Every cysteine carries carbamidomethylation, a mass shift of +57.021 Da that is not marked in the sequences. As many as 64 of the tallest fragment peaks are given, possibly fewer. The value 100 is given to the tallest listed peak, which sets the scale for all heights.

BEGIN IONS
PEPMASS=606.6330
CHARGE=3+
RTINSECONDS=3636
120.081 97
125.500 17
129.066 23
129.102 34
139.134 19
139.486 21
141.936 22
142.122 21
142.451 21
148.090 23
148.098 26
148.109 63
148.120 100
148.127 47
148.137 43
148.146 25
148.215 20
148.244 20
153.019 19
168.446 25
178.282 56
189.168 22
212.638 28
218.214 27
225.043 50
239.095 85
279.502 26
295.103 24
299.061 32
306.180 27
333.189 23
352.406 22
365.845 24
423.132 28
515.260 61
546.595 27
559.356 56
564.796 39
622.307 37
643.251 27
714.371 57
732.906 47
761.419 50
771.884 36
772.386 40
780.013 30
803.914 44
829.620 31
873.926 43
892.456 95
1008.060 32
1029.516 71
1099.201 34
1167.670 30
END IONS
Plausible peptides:
#1 AGFDAIDVHMSDLLTGR, 99%
Modifications: none
Monoisotopic mass: 1816.8778 Da
Bond coverage: 11 of 16
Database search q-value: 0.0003
Protein's organism: Escherichia coli
Order not fixed by the main ion series: A5-I6, S11-D12, T15-R17
Peak identities: {"imm F": 120.081, "y8": 892.456, "y9": 1029.516, "y9++": 515.260, "y13++": 714.371, "y5": 559.356, "y7": 761.419, "y16++": 873.926, "y14++ 13C": 772.386, "y10++": 564.796, "y11++": 622.307, "y14++": 771.884, "y3": 333.189, "b2": 129.066}

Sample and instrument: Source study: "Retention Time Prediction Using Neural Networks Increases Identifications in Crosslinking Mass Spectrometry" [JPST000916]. Sample source (organism): Escherichia coli. Sample details: material: Fanconi anaemia monoubiquitin ligase complex; extract: SCX fractionation; fraction: SCX 25 to 28. The peptides come from proteins digested with trypsin. What were the spectra measured on? Q Exactive.